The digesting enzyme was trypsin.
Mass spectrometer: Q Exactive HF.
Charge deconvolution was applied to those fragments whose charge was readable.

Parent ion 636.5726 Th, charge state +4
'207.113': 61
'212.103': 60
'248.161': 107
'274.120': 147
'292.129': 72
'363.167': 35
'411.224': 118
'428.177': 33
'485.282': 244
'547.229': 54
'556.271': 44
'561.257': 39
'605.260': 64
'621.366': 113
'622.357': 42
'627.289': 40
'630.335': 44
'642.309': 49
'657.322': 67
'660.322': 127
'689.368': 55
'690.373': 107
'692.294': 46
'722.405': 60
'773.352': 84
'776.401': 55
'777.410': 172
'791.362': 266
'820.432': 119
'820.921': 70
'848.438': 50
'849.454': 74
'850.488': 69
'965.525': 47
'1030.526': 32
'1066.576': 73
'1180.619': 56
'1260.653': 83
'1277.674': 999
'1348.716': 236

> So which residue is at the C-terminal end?
It is lysine (K).

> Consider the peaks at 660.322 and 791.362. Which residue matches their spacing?
With a residue mass of 131.040, methionine (M) matches the gap of 131.040.

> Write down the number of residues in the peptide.
23 residues long.

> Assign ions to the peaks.
248.161 is y2, 411.224 is y3, 621.366 is y5, 722.405 is y6, 850.488 is y7, 965.525 is y8, 1066.576 is y9, 1180.619 is y10, 1277.674 is y11, 1348.716 is y12, 820.432 is y15++, 660.322 is b6, 791.362 is b7, 1260.653 is y11-NH3, 630.335 is y11-H2O++, 642.309 is b6-H2O, 773.352 is b7-H2O, 212.103 is PN internal, 274.120 is GSF-H2O internal, 292.129 is GSF internal, 363.167 is GSFA internal, 428.177 is PNTD internal, 556.271 is PNTDK internal, 657.322 is PNTDKT internal

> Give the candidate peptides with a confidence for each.
VSKDTEMLGSFAPNTDKTPIYTK, very strong

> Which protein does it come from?
Rho GDP-dissociation inhibitor (VDGE_07907, A0A444S5U9), residues 424 to 446 (not unique: other genes encoding it, 1).